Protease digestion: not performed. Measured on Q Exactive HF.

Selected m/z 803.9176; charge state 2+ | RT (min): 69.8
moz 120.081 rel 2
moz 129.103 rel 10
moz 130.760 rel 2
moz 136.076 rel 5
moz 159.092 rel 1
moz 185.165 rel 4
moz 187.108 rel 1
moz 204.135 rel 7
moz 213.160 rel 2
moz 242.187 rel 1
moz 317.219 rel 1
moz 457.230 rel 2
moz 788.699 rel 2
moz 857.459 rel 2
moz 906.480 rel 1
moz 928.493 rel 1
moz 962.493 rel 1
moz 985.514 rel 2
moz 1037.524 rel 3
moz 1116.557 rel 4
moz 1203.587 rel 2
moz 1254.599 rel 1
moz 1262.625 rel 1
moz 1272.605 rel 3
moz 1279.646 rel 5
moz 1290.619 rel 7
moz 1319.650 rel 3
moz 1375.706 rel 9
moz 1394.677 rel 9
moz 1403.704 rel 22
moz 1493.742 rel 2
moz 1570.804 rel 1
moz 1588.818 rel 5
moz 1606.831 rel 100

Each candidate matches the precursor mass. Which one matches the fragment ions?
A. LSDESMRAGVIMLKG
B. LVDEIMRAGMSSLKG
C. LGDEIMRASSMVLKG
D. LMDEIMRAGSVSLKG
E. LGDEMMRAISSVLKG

Option B.

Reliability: very strong
Peaks accounted for: {"185.17": "a2", "187.11": "y2-NH3", "204.14": "y2", "213.16": "b2", "317.22": "y3", "457.23": "b4", "857.46": "b7", "906.48": "y9", "928.49": "b8", "985.51": "b9", "1037.52": "y10", "1116.56": "b10", "1203.59": "b11", "1262.63": "y12-NH3", "1272.61": "b12-H2O", "1279.65": "y12", "1290.62": "b12", "1375.71": "a13", "1394.68": "y13", "1403.70": "b13", "1493.74": "y14", "1606.83": "precursor"}